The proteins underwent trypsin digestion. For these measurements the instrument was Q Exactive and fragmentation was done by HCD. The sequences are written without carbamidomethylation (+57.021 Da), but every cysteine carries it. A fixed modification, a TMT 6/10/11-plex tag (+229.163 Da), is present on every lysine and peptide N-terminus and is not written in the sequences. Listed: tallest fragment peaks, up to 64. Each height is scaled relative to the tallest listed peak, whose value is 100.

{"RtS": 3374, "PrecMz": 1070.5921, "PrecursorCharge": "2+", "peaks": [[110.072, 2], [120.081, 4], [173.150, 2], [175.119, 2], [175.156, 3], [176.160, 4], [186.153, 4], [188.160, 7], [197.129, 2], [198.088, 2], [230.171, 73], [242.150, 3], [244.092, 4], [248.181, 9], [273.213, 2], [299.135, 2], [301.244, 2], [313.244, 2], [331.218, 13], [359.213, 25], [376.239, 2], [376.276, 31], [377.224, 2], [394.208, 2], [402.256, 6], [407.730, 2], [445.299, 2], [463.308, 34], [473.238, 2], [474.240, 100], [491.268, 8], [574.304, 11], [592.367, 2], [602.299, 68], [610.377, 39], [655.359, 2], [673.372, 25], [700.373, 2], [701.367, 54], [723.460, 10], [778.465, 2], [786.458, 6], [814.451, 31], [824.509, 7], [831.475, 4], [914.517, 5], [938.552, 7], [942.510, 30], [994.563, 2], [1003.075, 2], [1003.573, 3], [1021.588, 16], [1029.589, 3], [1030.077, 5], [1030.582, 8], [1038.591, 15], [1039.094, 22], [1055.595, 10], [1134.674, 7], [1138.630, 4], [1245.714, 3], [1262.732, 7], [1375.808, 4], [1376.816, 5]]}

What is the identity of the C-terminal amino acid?
Lysine (K).

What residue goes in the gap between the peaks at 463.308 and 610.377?
With a residue mass of 147.068, phenylalanine (F) matches the gap of 147.069.

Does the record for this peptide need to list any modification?
Yes. To report: oxidation on M8.

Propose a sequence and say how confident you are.
* EDQVIQLM(+15.99)NTIFSK | very strong, 99%

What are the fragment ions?
immonium F	120.081
tag ion	230.171
int. IQ	242.150
int. DQ	244.092
a1+	331.218
b1+	359.213
y1+	376.276
y2-H2O+	445.299
y2+	463.308
b2+	474.240
a3+	574.304
y3-H2O+	592.367
b3+	602.299
y3+	610.377
y9-NH3++	655.359
a4+	673.372
b4+	701.367
y4+	723.460
a5+	786.458
b5+	814.451
y5+	824.509
a6+	914.517
y6+	938.552
b6+	942.510
y7-CH4SO+	1021.588
precursor-CH4SO++	1038.591
precursor-CH4SO++ iso1	1039.094
b7+	1055.595
y8-CH4SO+	1134.674
b8-CH4SO+	1138.630
y9-CH4SO+	1262.732
y10-CH4SO+	1375.808
y10-CH4SO+ iso1	1376.816